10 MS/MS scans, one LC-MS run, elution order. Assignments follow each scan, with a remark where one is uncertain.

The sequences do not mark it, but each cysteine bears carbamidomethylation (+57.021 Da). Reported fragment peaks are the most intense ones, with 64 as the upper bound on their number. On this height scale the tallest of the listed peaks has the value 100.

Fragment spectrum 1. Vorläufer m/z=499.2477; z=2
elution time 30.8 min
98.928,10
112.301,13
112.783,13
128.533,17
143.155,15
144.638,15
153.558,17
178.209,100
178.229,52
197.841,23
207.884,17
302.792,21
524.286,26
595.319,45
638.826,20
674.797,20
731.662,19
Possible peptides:
1) CK[GG]AFTTR (90%)
Elemental formula: C41H68N14O13S; Order not shown by the fragments: C1-K2, F4-R7
What each peak is: {"y(4)": 524.286, "y(5)": 595.319}

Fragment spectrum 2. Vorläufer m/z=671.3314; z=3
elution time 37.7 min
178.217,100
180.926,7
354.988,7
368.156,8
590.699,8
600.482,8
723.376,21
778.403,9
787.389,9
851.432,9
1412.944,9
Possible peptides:
1) [Gln->pyro-Glu]-QAQGAQSTSDEK[GG]RPVGQK (55%)
2) [Gln->pyro-Glu]-QAQGAQSTSDEKRPVGQK[GG] (5%)
What each peak is under the best match: {"y(12)++": 723.376, "y(13)++": 787.389, "y(15)++": 851.432, "b(4)": 368.156, "y(13)-H2O++": 778.403}

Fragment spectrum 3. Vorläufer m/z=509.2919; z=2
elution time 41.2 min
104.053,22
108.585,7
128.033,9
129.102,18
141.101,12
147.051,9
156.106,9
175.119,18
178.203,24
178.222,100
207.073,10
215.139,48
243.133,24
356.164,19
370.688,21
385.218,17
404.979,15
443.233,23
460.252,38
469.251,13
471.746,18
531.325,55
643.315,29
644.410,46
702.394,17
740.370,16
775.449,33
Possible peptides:
1) EIMLAAK[GG]K (85%)
Elemental formula: C44H80N12O13S; Order not shown by the fragments: E1-I2, A5-K8
What each peak is: {"y(4)": 531.325, "y(5)": 644.410, "y(6)": 775.449, "b(2)": 243.133, "y(1)-H2O": 129.102, "b(3)-H2O": 356.164, "b(4)-H2O": 469.251, "a(2)": 215.139, "internal-AAK[GG]": 385.218, "M immonium": 104.053}

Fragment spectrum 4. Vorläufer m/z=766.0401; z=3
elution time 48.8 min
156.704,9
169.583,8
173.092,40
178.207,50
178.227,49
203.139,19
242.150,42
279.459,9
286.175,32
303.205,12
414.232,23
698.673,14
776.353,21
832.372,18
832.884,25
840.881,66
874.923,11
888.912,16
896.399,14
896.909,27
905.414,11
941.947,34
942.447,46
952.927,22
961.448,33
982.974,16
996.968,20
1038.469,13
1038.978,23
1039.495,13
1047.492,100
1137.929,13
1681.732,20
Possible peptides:
1) TALQPLKHSDSK[GG]EDDGQEIA (55%)
2) TALQPLK[GG]HSDSKEDDGQEIA (35%)
What each peak is under the best match: {"y(2)": 203.139, "y(16)++": 941.947, "b(2)": 173.092, "b(3)": 286.175, "b(4)": 414.232, "b(17)++": 982.974, "b(18)++": 1047.492, "y(17)-H2O++": 996.968, "b(18)-H2O++": 1038.469, "b(18)-NH3++": 1038.978, "y(16)++ 13C": 942.447}

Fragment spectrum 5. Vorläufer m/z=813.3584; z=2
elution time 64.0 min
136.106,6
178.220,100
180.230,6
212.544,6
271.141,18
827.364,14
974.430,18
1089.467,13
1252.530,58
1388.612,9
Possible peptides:
1) MK[GG]YDFSCELYR (90%)
Elemental formula: C71H104N18O22S2; Order not shown by the fragments: M1-K2, S6-R11
What each peak is: {"y(6)": 827.364, "y(7)": 974.430, "y(8)": 1089.467, "y(9)": 1252.530}

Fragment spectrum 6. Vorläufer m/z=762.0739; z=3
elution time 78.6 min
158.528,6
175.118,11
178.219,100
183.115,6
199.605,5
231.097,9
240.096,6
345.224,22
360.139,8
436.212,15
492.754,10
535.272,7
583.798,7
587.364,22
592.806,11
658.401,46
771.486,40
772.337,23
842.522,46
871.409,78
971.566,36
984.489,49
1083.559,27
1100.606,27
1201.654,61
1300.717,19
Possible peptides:
1) NSSHAGAFVIVTEEAIAK[GG]GIR (99%)
Elemental formula: C99H162N30O32; Order not shown by the fragments: N1-F8, G19-I20
What each peak is: {"y(1)": 175.118, "y(3)": 345.224, "y(4)": 587.364, "y(5)": 658.401, "y(6)": 771.486, "y(7)": 842.522, "y(8)": 971.566, "y(9)": 1100.606, "y(10)": 1201.654, "y(11)": 1300.717, "b(8)": 772.337, "b(9)": 871.409, "b(9)++": 436.212, "b(10)": 984.489, "b(10)++": 492.754, "b(11)": 1083.559, "b(12)++": 592.806, "b(12)-H2O++": 583.798, "internal-TE": 231.097, "internal-TEE": 360.139}

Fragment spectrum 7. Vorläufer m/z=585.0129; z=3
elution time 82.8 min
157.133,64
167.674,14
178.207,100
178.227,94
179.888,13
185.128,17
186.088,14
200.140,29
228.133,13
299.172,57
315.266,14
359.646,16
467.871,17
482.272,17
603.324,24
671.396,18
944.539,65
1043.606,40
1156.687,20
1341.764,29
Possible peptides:
1) AINIGQLVDVK[GG]VLEK (70%)
2) AINIGQLVDVKVLEK[GG] (20%)
What each peak is under the best match: {"y(7)": 944.539, "y(8)": 1043.606, "y(9)": 1156.687, "y(11)": 1341.764, "y(11)++": 671.396, "b(2)": 185.128, "b(3)": 299.172, "a(2)": 157.133, "internal-GQ": 186.088, "internal-IN-CO": 200.140, "internal-IN": 228.133}

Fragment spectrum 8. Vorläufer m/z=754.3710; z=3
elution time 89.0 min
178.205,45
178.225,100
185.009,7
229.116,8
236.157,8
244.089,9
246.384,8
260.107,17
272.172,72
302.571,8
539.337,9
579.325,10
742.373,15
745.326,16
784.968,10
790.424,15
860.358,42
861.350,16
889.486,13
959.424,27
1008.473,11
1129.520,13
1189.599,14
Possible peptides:
1) K[GG]LTWFVNEGLVDGWDDPR (90%)
Elemental formula: C103H149N27O31; Order not shown by the fragments: K1-F5, N7-E8, G13-D16, P17-R18
What each peak is: {"y(2)": 272.172, "y(6)": 745.326, "y(7)": 860.358, "y(8)": 959.424, "y(10)": 1129.520, "b(5)": 790.424, "b(6)": 889.486, "b(9)": 1189.599}

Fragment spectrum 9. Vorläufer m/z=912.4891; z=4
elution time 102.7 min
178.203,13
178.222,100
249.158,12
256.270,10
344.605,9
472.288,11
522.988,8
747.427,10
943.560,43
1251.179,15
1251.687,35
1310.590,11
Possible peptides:
1) LYIGNLSENAAPSDLESIFKDAK[GG]IPVSGPFLVK (30%)
2) LYIGNLSENAAPSDLESIFK[GG]DAKIPVSGPFLVK (30%)
What each peak is under the best match: {"y(7)": 747.427, "y(9)": 943.560, "y(9)++": 472.288, "y(22)++": 1251.179, "a(2)": 249.158, "y(22)++ 13C": 1251.687}

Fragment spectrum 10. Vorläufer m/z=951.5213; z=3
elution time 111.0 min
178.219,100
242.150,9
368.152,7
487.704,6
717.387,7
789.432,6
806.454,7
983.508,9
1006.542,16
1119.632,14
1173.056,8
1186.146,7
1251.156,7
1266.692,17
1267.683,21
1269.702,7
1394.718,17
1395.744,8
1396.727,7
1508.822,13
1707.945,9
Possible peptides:
1) ILQQAGFIQFAQLQFLEAK[GG]ELFR (60%)
What each peak is: {"y(5)": 806.454, "y(7)": 1006.542, "y(8)": 1119.632, "y(9)": 1266.692, "y(10)": 1394.718, "y(5)-NH3": 789.432}

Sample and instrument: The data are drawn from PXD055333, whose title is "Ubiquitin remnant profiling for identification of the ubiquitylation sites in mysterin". Organism(s): Homo sapiens. Experimental condition: strain: HEK293T; material: cells; genotype: mysterin wild type overexpression; extract: K-ε-GG ubiquitin remnant peptide enrichment. The proteins had been digested by trypsin. Precursors were fragmented using HCD; instrument: Orbitrap Fusion Lumos.